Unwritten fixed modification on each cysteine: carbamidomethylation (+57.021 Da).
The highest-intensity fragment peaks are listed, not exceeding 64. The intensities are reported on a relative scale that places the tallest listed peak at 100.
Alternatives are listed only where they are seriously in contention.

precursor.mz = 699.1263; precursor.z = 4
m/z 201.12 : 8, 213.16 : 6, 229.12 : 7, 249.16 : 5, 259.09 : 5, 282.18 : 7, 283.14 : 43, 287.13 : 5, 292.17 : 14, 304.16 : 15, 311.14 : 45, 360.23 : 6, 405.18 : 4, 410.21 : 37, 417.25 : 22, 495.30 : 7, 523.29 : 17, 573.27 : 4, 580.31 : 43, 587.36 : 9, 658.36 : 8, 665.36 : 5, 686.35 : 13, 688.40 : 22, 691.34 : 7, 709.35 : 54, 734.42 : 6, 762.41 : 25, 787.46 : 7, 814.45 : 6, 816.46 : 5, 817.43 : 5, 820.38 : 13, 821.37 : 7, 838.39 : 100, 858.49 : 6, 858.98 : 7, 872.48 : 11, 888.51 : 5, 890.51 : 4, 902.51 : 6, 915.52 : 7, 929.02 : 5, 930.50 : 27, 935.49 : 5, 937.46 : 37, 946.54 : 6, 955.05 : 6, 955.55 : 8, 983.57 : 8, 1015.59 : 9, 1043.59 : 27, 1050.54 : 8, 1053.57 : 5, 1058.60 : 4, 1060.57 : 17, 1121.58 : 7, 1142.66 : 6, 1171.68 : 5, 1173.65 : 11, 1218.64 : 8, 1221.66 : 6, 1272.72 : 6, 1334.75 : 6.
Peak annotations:
- 201.12: int. VE-CO
- 213.16: int. VL
- 229.12: int. VE
- 259.09: int. EE
- 282.18: int. IPA
- 283.14: a2+
- 287.13: y2-NH3+
- 292.17: int. YK
- 304.16: y2+
- 311.14: b2+
- 360.23: int. FVL
- 410.21: b3+
- 417.25: y3+
- 495.30: a4+
- 523.29: b4+
- 580.31: y4+
- 658.36: a5+
- 665.36: int. PPKDNI
- 686.35: b5+
- 691.34: y5-H2O+
- 709.35: y5+
- 814.45: b6+
- 820.38: y6-H2O+
- 821.37: y6-NH3+
- 838.39: y6+
- 872.48: b15++
- 929.02: b16++
- 937.46: y7+
- 1050.54: y8+
- 1121.58: y9+
- 1218.64: y10+
Sequences that fit:
#1 YFVLYKPPPKDNIPALVEEYLER [firm, 99%]
Modifications: none
Calculated monoisotopic mass: 2792.4789 Da
Bonds covered: 14 of 22
Order taken from the database: Y1-F2, P7-I13, E22-R23

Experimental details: The sample originates from Homo sapiens. The sample: strain: HEK293T; material: cells; treatment: paclitaxel (mitotic arrest); time: mitosis; medium: DMEM with 10% fetal bovine serum; extract: anti-FLAG immunoprecipitation, in-gel digest. Digest: trypsin. Measured on Q Exactive HF (HCD).